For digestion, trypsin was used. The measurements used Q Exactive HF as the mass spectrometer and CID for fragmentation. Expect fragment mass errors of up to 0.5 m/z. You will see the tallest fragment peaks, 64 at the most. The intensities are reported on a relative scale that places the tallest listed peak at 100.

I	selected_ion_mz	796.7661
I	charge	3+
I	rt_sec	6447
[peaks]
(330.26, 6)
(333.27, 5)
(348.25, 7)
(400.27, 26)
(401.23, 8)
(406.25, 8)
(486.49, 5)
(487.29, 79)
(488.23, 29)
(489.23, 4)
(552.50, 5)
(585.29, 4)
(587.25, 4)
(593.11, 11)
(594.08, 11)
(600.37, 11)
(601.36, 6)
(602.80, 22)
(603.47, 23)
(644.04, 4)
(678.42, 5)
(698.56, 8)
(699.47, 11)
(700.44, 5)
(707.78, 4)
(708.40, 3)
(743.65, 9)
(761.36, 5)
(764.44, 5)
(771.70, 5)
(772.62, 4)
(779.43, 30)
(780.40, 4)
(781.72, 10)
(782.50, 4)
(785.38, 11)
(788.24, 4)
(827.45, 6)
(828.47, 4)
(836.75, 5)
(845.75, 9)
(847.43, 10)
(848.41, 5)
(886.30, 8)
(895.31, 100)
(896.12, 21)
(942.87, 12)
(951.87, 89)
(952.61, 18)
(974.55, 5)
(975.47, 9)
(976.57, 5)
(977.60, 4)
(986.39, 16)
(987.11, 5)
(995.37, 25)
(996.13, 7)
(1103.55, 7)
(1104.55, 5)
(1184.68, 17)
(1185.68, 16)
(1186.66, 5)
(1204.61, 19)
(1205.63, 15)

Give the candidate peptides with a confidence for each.
[TMTpro]-TPNTEQQTPLFQVISPQR
Assignment confidence: 0.99

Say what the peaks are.
b13²⁺ at 895.31, b14²⁺ at 951.87, y4 at 487.29, y4+i at 488.23, y3 at 400.27, b15²⁺ at 995.37, b8²⁺ at 602.80, b8 at 1204.61, y10 at 1184.68, b8+i at 1205.63, y10²⁺ at 593.11, y6 at 699.47, y5 at 600.37, b11²⁺ at 781.72, b5 at 847.43, b12²⁺ at 845.75, b6 at 975.47, b1 at 406.25, y3+i at 401.23, b7 at 1103.55, y7 at 827.45, y5+i at 601.36, b5+i at 848.41, b6+i at 976.57, y8 at 974.55, b7+i at 1104.55

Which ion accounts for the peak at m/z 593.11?
The ion y10²⁺ gives the peak at m/z 593.11; it corresponds to the last 10 residues (PLFQVISPQR), charge 2+.